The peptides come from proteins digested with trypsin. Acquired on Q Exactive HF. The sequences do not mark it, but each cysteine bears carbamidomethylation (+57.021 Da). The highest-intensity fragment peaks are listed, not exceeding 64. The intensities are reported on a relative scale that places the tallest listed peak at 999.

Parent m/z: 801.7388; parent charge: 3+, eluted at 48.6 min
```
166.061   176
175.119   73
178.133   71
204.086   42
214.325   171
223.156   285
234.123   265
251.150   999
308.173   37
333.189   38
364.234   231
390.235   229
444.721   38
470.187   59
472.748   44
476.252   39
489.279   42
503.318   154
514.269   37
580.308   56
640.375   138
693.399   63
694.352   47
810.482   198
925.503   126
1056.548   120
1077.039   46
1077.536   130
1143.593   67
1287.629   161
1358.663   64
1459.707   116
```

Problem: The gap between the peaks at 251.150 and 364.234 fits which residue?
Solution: The distance between the peaks is 113.084, which fits the residue mass of leucine or isoleucine (L/I), 113.084.

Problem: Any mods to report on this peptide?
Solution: No.

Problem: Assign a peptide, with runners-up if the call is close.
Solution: LHLTVEHNTAGSSMDGLHIGSVK (prob. 99%)

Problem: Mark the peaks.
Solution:
a_2 223.156
b_2 251.150
internal GLH 308.173
b_3 364.234
y_4 390.235
b_8^2+ 472.748
y_5 503.318
b_9-H2O^2+ 514.269
y_6 640.375
b_6 693.399
y_8 810.482
y_9 925.503
y_10 1056.548
y_21^2+ 1077.039
y_11 1143.593
y_13 1287.629
y_14 1358.663
y_15 1459.707

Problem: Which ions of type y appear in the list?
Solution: y4, y5, y6, y8, y9, y10, y11, y13, y14, y15 and y21.

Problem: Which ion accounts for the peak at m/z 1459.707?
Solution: m/z 1459.707, ion y_15, the last 15 residues (TAGSSMDGLHIGSVK), charge 1+.

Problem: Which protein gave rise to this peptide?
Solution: Maltase (DPMN_083432, A0A9D3Y8W0), residues 1854 to 1876.